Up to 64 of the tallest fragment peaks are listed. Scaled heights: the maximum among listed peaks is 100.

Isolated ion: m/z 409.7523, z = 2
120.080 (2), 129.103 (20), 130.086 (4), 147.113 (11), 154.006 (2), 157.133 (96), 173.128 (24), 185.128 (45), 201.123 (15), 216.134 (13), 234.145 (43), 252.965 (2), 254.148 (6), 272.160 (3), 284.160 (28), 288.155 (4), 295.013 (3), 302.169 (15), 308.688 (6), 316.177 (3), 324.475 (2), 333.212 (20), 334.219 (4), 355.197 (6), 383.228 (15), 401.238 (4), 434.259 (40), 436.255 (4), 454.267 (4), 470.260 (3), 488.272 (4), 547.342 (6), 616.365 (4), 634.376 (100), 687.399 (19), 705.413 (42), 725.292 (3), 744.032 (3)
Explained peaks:
y1 +K	147.113
y2 +S	234.145
y3 +V	333.212
y4 +T	434.259
y5 +I	547.342
y6 +S	634.376
y7 +A	705.413
b2 +LA	185.128
b3 +S	272.160
y1-18	129.103
y1-17	130.086
y2-18	216.134
y6-18	616.365
y6-18^2	308.688
y7-18	687.399
b3-18	254.148
a2	157.133
prec-17^2	401.238
internal-SI-28	173.128
internal-SI	201.123
internal-SIT-18	284.160
internal-TVS	288.155
internal-SIT	302.169
Candidate: LASITVSK, 99%
Modified residues: none | Formula: C36H67N9O12 | Theoretical neutral mass: 817.4909 Da | Error: -1.1 ppm | Intensity explained: 90% | Protein match: Flagellum-associated coiled-coil domain-containing protein 1 (FLACC1, Q96Q35)

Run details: Derived from Homo sapiens. Peptides were produced with trypsin as the protease. Which fragmentation method? HCD.